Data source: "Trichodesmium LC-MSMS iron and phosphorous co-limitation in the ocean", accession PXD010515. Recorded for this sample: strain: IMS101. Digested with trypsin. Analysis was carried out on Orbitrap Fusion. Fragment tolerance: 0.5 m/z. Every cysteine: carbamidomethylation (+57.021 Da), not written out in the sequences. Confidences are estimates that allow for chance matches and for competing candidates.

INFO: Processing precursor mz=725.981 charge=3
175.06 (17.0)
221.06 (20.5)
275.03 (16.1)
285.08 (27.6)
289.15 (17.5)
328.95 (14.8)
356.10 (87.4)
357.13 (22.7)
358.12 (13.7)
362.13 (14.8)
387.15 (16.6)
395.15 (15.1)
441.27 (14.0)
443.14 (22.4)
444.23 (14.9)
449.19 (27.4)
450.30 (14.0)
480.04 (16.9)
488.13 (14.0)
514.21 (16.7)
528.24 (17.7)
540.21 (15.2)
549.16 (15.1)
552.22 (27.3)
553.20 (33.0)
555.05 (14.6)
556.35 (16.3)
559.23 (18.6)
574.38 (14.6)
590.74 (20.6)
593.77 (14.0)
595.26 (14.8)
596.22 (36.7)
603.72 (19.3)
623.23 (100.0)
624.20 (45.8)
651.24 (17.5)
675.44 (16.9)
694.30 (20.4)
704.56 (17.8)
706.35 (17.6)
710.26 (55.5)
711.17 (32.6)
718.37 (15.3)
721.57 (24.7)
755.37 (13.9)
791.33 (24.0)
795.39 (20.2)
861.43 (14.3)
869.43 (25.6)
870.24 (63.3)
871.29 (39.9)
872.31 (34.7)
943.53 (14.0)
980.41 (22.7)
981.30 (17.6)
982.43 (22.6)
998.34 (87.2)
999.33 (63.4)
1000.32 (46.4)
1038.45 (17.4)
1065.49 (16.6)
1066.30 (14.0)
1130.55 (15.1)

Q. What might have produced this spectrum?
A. M[Oxidation]HAPVAPACNIQCNFCNR (confident, 99%)

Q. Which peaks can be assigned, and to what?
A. 175.06 y1 +R | 289.15 y2 +N | 449.19 y3 +C | 596.22 y4 +F | 710.26 y5 +N | 870.24 y6 +C | 998.34 y7 +Q | 556.35 y8(2+) +I | 285.08 b2 +M[Oxidation]H | 356.10 b3 +A | 552.22 b5 +PV | 623.23 b6 +A | 791.33 b8 +PA | 1065.49 b10 +CN | 595.26 a6 | 357.13 b3 M+1 | 624.20 b6 M+1 | 711.17 y5 M+1 | 871.29 y6 M+1 | 999.33 y7 M+1 | 1066.30 b10 M+1

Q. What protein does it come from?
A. FeMo cofactor biosynthesis protein NifB (Tery_4133, Q10X83), residues 67 to 84.

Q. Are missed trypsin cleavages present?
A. No.